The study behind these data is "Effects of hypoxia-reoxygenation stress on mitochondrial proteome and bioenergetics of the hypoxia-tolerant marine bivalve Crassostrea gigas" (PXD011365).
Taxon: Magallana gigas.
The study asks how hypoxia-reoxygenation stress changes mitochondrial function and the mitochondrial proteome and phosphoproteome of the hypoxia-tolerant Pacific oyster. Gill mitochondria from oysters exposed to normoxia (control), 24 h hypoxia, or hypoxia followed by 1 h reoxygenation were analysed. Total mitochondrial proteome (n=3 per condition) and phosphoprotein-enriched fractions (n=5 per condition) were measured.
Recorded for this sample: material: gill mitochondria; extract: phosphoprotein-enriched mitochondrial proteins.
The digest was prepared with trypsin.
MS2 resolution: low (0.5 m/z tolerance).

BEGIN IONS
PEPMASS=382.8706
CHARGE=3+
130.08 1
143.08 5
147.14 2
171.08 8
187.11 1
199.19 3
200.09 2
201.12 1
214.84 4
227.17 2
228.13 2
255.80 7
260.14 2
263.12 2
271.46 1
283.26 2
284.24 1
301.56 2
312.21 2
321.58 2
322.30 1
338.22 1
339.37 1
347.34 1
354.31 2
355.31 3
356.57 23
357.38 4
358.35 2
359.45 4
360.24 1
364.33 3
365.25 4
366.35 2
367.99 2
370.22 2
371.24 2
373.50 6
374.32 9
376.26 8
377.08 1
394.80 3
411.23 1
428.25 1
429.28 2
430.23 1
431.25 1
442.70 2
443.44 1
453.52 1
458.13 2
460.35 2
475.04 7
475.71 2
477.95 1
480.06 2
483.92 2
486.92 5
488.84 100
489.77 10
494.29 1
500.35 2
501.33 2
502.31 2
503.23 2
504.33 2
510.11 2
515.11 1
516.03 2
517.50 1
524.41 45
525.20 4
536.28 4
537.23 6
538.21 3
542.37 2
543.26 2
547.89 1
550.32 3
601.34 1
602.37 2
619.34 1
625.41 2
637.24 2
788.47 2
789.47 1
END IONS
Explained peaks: {"260.14": "y2 +IK", "394.80": "y6(2+)", "460.35": "y7(2+) +M", "488.84": "y8(2+) +G", "524.41": "y9(2+) +A", "171.08": "b2 +VA", "143.08": "a2"}
Matches:
#1 VAGMYDIHIK (confidence 99%)
Error: -0.3 ppm
Intensity explained: 43%
Backbone bonds with an ion: 5 of 9
Observed mass: 1145.590 Da
Order not fixed by the main ion series: Y5-H8, I9-K10